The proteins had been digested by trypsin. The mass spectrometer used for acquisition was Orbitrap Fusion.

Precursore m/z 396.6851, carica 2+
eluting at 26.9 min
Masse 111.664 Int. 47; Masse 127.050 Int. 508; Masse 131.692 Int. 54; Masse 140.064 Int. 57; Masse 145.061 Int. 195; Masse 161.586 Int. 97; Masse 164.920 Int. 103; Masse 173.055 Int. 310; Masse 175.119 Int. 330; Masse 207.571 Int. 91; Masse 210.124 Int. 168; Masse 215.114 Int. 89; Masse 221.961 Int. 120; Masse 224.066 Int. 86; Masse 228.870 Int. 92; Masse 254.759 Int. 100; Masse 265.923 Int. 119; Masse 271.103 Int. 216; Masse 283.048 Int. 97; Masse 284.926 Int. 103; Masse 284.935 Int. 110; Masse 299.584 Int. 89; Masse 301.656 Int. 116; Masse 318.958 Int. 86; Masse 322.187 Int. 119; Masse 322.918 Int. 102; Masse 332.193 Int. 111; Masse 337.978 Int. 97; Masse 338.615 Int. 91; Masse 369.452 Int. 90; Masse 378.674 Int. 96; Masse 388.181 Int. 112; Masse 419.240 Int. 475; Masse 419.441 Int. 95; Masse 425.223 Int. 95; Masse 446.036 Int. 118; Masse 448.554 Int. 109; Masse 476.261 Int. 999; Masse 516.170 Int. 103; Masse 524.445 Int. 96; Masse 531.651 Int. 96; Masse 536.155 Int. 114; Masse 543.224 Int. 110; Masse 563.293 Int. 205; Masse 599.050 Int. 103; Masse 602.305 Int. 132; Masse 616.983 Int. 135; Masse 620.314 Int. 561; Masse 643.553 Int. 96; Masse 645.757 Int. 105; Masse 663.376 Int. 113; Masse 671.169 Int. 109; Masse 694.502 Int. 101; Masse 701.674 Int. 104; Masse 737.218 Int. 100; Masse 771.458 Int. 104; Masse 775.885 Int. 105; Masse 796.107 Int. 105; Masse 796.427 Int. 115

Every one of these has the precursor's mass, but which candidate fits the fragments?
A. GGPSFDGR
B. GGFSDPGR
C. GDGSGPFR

The answer is C. Tally of matched b and y ions: 1 for A, 1 for B and 7 for C.

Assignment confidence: 99%
What each peak is: 145.061 = a2; 173.055 = b2; 175.119 = y1; 301.656 = y6-H2O²⁺; 322.187 = y2; 419.240 = y3; 476.261 = y4; 563.293 = y5; 602.305 = y6-H2O; 620.314 = y6